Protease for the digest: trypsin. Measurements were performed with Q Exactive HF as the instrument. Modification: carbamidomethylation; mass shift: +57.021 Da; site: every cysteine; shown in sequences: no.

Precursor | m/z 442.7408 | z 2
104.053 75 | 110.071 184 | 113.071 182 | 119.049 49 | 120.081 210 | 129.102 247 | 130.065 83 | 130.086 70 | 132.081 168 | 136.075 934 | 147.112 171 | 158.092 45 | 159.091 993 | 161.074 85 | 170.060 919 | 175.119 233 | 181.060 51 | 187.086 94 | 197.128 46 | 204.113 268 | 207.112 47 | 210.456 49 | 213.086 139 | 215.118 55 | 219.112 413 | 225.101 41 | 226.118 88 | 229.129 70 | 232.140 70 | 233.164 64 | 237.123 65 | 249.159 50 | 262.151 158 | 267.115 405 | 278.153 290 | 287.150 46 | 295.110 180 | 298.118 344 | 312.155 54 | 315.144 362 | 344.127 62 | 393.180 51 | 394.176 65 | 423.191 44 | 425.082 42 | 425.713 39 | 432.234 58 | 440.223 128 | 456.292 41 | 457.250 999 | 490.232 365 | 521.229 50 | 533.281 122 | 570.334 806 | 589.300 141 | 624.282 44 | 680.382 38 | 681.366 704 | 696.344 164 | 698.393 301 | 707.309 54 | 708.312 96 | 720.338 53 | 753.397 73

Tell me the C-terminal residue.
That is arginine (R).

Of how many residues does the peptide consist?
The peptide is 7 residues long.

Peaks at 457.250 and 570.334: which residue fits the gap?
The two peaks differ by 113.084; this matches leucine or isoleucine (L/I), residue mass 113.084.

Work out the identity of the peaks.
175.119 y1+ +R
232.140 y2+ +G
457.250 y4+ +PQ
229.129 y4++
570.334 y5+ +L
698.393 y6+ +Q
315.144 b2+ +WQ
158.092 y1-NH3+
440.223 y4-NH3+
681.366 y6-NH3+
298.118 b2-NH3+
287.150 a2+
226.118 int PQ
159.091 imm(W)

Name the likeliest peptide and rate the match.
WQLPQGR
Confidence: 99%
Lower-ranked matches: none

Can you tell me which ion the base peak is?
The ion y4+ gives the peak at m/z 457.250; it corresponds to the last 4 residues (PQGR), charge 1+.

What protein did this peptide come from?
Uncharacterized protein LOC116299521 (LOC116299521, A0A6P8ID89, Actinia tenebrosa), residues 550 to 556.

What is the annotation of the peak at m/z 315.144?
The signal at m/z 315.144 corresponds to b2+, namely the first 2 residues (WQ), charge 1+.